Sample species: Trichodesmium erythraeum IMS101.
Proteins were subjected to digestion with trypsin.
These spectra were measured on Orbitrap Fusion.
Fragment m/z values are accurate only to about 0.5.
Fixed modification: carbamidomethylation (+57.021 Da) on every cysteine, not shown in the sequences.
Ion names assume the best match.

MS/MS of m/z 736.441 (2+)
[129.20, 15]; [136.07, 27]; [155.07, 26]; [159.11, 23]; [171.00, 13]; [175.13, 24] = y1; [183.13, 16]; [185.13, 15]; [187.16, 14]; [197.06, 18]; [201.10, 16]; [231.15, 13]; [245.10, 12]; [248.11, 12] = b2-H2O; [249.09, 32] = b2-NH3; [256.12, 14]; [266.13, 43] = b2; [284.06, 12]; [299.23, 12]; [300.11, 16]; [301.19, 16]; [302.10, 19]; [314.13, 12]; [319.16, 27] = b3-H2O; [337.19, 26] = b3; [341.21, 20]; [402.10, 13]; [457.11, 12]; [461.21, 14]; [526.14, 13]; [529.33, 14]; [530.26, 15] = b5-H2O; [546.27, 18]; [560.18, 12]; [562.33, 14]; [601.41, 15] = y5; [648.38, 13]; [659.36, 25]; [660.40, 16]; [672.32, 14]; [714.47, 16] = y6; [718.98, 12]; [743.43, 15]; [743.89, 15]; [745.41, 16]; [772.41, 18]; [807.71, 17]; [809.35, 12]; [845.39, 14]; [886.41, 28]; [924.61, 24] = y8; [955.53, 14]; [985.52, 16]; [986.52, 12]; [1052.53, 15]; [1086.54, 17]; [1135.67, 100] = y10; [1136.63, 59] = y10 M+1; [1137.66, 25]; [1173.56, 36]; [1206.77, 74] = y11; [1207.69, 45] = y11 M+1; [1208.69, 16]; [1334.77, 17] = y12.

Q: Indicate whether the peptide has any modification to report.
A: The answer is no.

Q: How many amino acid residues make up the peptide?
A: 13 residues.

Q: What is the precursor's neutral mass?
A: Evaluating 2 × (m/z − 1.00728) gives 1470.867 Da.

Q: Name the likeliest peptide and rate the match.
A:
* HQAPNPILISILR (99%)

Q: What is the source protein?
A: Thioesterase (Tery_1343, Q116B6), residues 137 to 149.

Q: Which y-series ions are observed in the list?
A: y1, y5, y6, y8, y10, y11 and y12.